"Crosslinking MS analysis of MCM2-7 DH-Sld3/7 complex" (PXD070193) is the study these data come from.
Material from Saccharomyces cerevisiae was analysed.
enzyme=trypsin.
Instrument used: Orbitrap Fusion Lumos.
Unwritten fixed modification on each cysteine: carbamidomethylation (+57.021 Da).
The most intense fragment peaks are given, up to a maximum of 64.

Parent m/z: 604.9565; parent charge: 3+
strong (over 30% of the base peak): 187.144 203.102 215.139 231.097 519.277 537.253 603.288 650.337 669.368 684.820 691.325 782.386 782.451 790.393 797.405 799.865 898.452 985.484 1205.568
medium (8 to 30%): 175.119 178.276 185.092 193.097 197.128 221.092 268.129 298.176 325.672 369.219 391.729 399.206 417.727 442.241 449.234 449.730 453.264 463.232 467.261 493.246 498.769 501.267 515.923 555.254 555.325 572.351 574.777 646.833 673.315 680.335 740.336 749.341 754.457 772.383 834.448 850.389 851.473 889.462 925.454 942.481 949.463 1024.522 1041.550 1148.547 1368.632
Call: LTTEYGYSTFID[-18.0106]HQR (85%)
Modifications: dehydration on D12
Chemical formula: C82H117N21O26
Monoisotopic mass: 1811.8479 Da
Explained intensity: 57%
Cleavages seen: 12 of 14
Organism: Saccharomyces cerevisiae
Fragment matches: 175.119 (y1), 185.092 (int(TT-H2O)), 187.144 (a2), 193.097 (int(YG-CO)), 197.128 (b2-H2O), 203.102 (int(TT)), 215.139 (b2), 221.092 (int(YG)), 231.097 (int(TE)), 298.176 (b3-H2O), 325.672 (y5++), 399.206 (y6++), 449.730 (y7++), 493.246 (y8++), 537.253 (y4), 574.777 (y9++), 603.288 (y10++), 650.337 (y5), 684.820 (y11++), 740.336 (y12-H2O++), 749.341 (y12++), 797.405 (y6), 799.865 (y13++), 850.389 (y14++), 898.452 (y7), 985.484 (y8), 1148.547 (y9), 1205.568 (y10), 1368.632 (y11)